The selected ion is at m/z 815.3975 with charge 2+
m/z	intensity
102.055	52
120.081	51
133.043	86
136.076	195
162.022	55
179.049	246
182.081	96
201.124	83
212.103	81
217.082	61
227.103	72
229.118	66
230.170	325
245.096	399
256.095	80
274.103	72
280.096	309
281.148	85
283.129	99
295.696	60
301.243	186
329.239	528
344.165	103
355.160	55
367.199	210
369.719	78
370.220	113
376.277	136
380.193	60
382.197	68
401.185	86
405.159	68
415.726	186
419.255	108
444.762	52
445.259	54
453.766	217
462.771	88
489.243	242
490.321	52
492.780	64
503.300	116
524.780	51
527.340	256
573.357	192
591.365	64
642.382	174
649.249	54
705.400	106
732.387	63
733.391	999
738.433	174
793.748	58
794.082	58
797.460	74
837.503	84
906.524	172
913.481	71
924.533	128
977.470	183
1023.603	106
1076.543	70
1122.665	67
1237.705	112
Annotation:
102.055	Imm-E
120.081	Imm-F
133.043	Imm-C(cam)
136.076	Imm-Y
182.081	y1
230.170	intact tag
274.103	int. GSE
281.148	y2
301.243	a1
329.239	b1
344.165	int. PM(ox)V
401.185	int. PM(ox)VG
405.159	int. PFC(cam)
573.357	b3
649.249	int. PFC(cam)PM(ox)
733.391	b4
913.481	b6-CH4SO
977.470	b6
1076.543	b7
Best hit: (tmt)-VPFC(cam)PM(ox)VGSEVY
Confidence in the match: 0.95
Next best: (tmt)-VPFC(cam)P(ox)MVGSEVY 0.05
These differ only in where the modification sits.
Chemical formula: C71[13C]4H113N14[15N]O21S2 | Calculated monoisotopic mass: 1628.7781 Da | Mass error: +1.4 ppm | Explained intensity: 40% | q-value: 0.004 | Protein: RuvB-like 1 (Ruvbl1, P60122) | Location: 91-102 | Taxon: Mus musculus | Neutral mass: 1628.780 Da | Specificity: one end was not made by the enzyme | Order not shown by the fragments: P2-F3, P5-M6, G8-E10

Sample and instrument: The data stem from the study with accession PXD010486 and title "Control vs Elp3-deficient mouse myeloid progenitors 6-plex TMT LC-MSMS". Taxonomy: Mus musculus. Sample details: material: bone marrow myeloid progenitor cells (Lineage- Sca1- Kit+); genotypes mixed: control (Elp3 floxed) and Elp3-deficient (Elp3 floxed vav-iCre), 3 each. The peptides come from proteins digested with trypsin. Mass spectrometer used: Q Exactive.